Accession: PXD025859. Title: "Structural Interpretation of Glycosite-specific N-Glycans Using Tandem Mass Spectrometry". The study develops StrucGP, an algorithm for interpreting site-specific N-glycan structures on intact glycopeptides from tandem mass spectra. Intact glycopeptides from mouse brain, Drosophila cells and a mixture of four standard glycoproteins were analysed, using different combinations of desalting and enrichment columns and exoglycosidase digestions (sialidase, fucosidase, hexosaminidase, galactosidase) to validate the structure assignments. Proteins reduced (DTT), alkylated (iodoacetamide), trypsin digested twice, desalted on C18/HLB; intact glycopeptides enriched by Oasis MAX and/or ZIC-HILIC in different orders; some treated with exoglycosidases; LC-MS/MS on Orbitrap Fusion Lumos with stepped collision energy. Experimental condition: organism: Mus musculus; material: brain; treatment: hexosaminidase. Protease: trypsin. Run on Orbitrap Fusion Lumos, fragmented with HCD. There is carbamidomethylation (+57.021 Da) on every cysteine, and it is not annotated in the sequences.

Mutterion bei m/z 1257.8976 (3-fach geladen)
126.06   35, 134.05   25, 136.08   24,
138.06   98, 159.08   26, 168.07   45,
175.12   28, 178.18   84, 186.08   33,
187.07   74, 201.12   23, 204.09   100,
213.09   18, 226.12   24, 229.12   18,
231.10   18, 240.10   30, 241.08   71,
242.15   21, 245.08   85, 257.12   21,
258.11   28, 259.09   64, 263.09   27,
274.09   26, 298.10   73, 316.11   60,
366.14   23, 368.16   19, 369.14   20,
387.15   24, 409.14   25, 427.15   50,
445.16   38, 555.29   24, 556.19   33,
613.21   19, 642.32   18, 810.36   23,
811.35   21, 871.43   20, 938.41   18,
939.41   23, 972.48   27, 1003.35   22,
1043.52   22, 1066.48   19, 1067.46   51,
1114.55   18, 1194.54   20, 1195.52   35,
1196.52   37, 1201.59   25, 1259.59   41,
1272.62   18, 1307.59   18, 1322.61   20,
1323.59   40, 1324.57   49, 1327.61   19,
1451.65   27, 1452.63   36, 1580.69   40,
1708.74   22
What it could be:
  AACEQLHQQQQ[Deamidated]Q[Deamidated]QQEETTAATLLLQGEEEGEED | 10%
  AACEQLHQQ[Deamidated]QQQ[Deamidated]QQEETTAATLLLQGEEEGEED | 10%
  AACEQLHQQQ[Deamidated]QQ[Deamidated]QQEETTAATLLLQGEEEGEED | 10%
  AACEQLHQ[Deamidated]QQQQ[Deamidated]QQEETTAATLLLQGEEEGEED | 10%
Localization is not certain.
Neutral mass: 3770.671 Da
Annotation for the leading candidate:
ion	m/z
y(1)	134.05
y(2)	263.09
b(7)	810.36
b(8)	938.41
b(9)	1066.48
b(10)	1194.54
b(11)	1323.59
b(12)	1452.63
b(13)	1580.69
b(14)	1708.74
y(2)-H2O	245.08
y(9)-H2O	1003.35